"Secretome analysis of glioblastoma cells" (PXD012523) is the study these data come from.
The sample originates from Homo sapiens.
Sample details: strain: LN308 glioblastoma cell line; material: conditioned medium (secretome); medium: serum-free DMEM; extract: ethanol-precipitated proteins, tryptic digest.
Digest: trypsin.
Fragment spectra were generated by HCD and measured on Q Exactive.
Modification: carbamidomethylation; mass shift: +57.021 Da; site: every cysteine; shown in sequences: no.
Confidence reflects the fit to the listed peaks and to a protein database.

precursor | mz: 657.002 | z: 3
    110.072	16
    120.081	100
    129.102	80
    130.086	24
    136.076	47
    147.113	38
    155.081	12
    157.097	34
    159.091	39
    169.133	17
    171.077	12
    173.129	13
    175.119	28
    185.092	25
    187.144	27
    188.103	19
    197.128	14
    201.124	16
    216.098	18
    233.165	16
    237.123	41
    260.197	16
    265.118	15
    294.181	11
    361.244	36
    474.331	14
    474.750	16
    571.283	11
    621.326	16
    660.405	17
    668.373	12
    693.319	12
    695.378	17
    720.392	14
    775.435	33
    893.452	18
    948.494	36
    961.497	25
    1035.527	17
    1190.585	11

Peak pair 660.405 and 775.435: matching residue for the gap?
Between the peaks lies a gap of 115.030, matching aspartate (D), for which the residue mass is 115.027.

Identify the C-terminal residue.
Residue: lysine (K).

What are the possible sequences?
TYKIDVSSNGEDWITIK
Confidence: 0.99

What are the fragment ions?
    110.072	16 ?
    120.081	100 ?
    129.102	80 y1-H2O
    130.086	24 y1-NH3
    136.076	47 Y immonium
    147.113	38 y1
    155.081	12 ?
    157.097	34 ?
    159.091	39 W immonium
    169.133	17 ?
    171.077	12 ?
    173.129	13 ?
    175.119	28 ?
    185.092	25 ?
    187.144	27 ?
    188.103	19 b3-H2O++
    197.128	14 ?
    201.124	16 ?
    216.098	18 ?
    233.165	16 ?
    237.123	41 a2
    260.197	16 y2
    265.118	15 b2
    294.181	11 ?
    361.244	36 y3
    474.331	14 y4
    474.750	16 ?
    571.283	11 ?
    621.326	16 b5
    660.405	17 y5
    668.373	12 ?
    693.319	12 ?
    695.378	17 ?
    720.392	14 b6
    775.435	33 y6
    893.452	18 ?
    948.494	36 ?
    961.497	25 y8
    1035.527	17 ?
    1190.585	11 ?